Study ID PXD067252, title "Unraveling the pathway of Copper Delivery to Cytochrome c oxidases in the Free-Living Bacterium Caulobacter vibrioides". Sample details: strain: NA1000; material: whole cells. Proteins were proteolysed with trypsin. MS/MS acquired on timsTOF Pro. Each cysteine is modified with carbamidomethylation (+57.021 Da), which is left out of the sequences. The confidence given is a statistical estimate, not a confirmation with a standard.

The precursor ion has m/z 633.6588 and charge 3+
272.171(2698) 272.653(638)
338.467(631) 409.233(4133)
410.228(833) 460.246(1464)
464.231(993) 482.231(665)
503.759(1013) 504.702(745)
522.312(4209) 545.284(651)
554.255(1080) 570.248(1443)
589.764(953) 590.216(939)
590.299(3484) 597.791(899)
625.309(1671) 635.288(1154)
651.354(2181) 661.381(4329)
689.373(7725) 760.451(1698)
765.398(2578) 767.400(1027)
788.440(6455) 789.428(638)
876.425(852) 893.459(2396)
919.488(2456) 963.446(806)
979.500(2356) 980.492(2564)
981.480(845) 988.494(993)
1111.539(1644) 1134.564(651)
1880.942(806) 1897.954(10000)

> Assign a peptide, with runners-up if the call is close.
{"FRGQTVVMSQNEIHPR": "firm"}

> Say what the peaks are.
  272.17 y2
  409.23 y3
  460.25 b8^2
  482.23 y8-NH3^2
  503.76 b9^2
  522.31 y4
  590.30 b5
  651.35 y5
  661.38 a6
  689.37 b6
  760.45 a7
  765.40 y6
  788.44 b7
  876.43 y7-NH3
  893.46 y7
  919.49 b8
  963.45 y8-NH3
  980.49 y8
  988.49 b9-H2O
  1111.54 y9
  1134.56 b10

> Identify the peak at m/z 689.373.
m/z 689.373 is identified as b6, representing the first 6 residues (FRGQTV), charge 1+.

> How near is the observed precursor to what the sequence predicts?
Calculated m/z: 633.6600; error: -1.9 ppm.

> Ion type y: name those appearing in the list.
y2, y3, y4, y5, y6, y7, y8 and y9.